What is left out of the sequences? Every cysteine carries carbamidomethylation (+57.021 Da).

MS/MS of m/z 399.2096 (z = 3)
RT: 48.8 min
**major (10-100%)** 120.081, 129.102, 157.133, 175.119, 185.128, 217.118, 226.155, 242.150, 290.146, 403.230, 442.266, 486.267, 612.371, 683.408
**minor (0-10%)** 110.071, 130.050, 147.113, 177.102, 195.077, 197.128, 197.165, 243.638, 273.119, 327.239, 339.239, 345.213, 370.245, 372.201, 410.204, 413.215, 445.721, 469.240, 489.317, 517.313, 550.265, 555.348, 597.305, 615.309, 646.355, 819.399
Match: KLAGFEM(ox)IDR, 0.99
PTMs: oxidation on M7
Monoisotopic mass: 1194.6067 Da
Intensity explained: 23%
Neutral mass: 1194.607 Da
Order not shown by the fragments: K1-G4
Peaks accounted for:
m/z 120.08: imm(F)
m/z 175.12: y1
m/z 273.12: y2-NH3
m/z 290.15: y2
m/z 370.25: b4
m/z 403.23: y3
m/z 486.27: y4-CH4SO
m/z 489.32: a5
m/z 517.31: b5
m/z 550.27: y4
m/z 615.31: y5-CH4SO
m/z 646.36: b6
m/z 819.40: y7-CH4SO

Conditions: Cleaved with trypsin. The instrument was Orbitrap Exploris 480, and the fragmentation method was HCD.